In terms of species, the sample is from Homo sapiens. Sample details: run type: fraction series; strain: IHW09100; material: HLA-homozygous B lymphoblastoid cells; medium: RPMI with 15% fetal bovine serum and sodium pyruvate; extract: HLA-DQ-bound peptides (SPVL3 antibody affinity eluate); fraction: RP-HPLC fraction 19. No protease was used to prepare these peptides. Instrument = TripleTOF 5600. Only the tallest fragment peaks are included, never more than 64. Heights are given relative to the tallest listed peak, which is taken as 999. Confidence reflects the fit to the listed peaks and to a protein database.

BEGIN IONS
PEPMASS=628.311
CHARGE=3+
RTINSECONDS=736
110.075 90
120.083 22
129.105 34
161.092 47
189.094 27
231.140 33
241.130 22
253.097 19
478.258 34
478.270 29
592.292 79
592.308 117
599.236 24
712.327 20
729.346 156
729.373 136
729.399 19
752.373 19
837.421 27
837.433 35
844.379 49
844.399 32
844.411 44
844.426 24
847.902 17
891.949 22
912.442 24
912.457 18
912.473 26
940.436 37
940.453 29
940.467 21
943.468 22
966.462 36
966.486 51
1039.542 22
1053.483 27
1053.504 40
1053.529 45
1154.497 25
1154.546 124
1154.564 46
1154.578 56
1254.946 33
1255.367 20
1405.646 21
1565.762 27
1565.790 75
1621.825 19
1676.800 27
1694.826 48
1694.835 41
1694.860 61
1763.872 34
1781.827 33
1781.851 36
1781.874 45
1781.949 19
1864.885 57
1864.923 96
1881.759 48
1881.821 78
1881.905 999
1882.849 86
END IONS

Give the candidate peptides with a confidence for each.
TSEGVRYFVDHNTRTT (0.99)

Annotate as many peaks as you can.
y4 (478.258); y5 (592.308); y6 (729.373); y7 (844.399); y8 (943.468); y13 (1565.790); y14 (1694.826); y14 2+ (847.902); y15 (1781.851); b2 (189.094); b8 (940.453); b9 (1039.542); b10 (1154.546); b12 (1405.646); b15 (1763.872); y6-NH3 (712.327); y14-H2O (1676.800); a2 (161.092); a8 (912.457); imm(F) (120.083)

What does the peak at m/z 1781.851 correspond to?
Ion: y15. m/z: 1781.851. Corresponds to the last 15 residues (SEGVRYFVDHNTRTT), charge 1+.

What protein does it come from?
NEDD4-like E3 ubiquitin-protein ligase WWP2 (WWP2, O00308), residues 455 to 470.

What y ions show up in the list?
y4, y5, y6, y7, y8, y13, y14 and y15.